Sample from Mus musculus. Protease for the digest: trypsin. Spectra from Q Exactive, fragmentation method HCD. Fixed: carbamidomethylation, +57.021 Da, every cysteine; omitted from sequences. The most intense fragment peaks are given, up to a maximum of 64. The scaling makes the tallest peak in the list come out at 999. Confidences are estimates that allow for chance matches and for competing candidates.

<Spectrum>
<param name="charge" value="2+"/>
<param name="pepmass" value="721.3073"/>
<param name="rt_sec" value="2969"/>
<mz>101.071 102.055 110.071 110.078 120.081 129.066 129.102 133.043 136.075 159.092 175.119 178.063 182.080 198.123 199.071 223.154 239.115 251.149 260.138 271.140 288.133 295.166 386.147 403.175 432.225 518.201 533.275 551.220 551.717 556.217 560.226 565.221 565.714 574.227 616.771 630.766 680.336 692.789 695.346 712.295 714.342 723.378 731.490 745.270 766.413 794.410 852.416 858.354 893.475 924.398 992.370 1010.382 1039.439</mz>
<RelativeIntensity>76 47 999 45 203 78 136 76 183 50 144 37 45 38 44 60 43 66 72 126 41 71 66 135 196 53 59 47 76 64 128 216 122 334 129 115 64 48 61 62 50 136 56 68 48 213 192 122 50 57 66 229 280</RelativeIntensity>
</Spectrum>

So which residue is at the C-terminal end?
Y (tyrosine).

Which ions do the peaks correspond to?
182.080: y1, 295.166: y2, 432.225: y3, 533.275: y4, 680.336: y5, 924.398: y7, 1039.439: y8, 403.175: b2, 518.201: b3, 1010.382: b7, 574.227: b8²⁺, 630.766: b9²⁺, 386.147: b2-NH3, 992.370: b7-H2O, 565.221: b8-H2O²⁺, 565.714: b8-NH3²⁺, 133.043: a1, 712.295: p-H2O²⁺, 223.154: int(HL-CO), 239.115: int(TH), 251.149: int(HL), 102.055: immonium E, 110.071: immonium H, 120.081: immonium F, 136.075: immonium Y

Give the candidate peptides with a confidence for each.
CK[+114.0429]DDEFTHLY (very strong)